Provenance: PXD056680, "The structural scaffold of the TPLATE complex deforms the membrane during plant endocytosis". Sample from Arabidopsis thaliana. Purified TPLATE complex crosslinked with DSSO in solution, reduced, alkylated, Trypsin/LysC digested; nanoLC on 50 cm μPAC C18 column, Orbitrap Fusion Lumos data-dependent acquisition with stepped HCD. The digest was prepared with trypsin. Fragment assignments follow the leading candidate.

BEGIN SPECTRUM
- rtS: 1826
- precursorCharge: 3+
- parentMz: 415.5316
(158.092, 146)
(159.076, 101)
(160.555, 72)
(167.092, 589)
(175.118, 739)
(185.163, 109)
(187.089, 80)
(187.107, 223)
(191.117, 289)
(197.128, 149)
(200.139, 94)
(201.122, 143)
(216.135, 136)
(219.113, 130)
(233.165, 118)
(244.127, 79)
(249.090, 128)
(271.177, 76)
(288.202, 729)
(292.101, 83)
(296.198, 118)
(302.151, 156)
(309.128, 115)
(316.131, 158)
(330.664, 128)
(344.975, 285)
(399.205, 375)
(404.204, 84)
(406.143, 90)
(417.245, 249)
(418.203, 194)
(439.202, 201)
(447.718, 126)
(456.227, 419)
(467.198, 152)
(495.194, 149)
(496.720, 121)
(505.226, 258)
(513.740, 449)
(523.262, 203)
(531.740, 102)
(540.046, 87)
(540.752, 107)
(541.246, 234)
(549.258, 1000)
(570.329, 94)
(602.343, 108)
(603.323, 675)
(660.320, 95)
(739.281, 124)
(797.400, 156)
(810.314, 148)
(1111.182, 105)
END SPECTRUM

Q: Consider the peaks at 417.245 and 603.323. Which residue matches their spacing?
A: A gap of 186.078 fits tryptophan (W), residue mass 186.079.

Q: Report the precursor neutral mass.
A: 1243.573 Da. Working: subtract the proton mass 1.00728 from the m/z, then multiply by 3.

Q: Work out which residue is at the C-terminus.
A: It is arginine (R).

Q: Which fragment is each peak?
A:
m/z 175.118: y(1)
m/z 288.202: y(2)
m/z 417.245: y(3)
m/z 603.323: y(4)
m/z 797.400: y(5)
m/z 399.205: y(5)²⁺
m/z 456.227: y(6)²⁺
m/z 513.740: y(7)²⁺
m/z 549.258: y(8)²⁺
m/z 219.113: b(2)
m/z 158.092: y(1)-NH3
m/z 271.177: y(2)-NH3
m/z 447.718: y(6)-NH3²⁺
m/z 505.226: y(7)-NH3²⁺
m/z 316.131: b(3)-H2O
m/z 191.117: a(2)
m/z 309.128: internal NH(+57.02)
m/z 495.194: internal ADNH(+57.02)

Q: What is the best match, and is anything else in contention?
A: FADNH(+57.02)WELR, probable, 90%